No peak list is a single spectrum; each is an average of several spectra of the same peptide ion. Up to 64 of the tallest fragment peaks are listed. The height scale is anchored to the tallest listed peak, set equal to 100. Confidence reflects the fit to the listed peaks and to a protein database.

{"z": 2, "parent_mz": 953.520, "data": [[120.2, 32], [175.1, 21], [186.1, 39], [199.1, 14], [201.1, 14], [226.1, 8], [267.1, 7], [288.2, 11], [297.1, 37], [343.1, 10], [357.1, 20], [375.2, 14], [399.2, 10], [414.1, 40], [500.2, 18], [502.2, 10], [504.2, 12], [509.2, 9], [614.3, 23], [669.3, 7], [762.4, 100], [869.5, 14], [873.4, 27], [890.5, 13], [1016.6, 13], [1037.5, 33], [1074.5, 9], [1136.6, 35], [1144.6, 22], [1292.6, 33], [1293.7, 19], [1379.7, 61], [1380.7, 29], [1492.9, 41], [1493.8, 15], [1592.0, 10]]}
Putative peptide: GKEVLSGVVFQPFEEIK
Reliability: 99%
Modifications: none
Theoretical neutral mass: 1905.0248 Da
Backbone bonds with an ion: 9 of 16
What each peak is:
120.2 → Imm-F
186.1 → b2
297.1 → b3-H2O
414.1 → b4
509.2 → b5-H2O or b10++
614.3 → b6
762.4 → y6
869.5 → b9
873.4 → y7-NH3
890.5 → y7
1016.6 → b10
1037.5 → y8
1136.6 → y9
1144.6 → b11
1292.6 → y11
1293.7 → y11 isotope
1379.7 → y12
1380.7 → y12 isotope
1492.9 → y13
1493.8 → y13 isotope
1592.0 → y14

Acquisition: The biological source of the sample is Zea mays. Precursor fragmentation: HCD. Fragment m/z values are accurate only to about 0.5.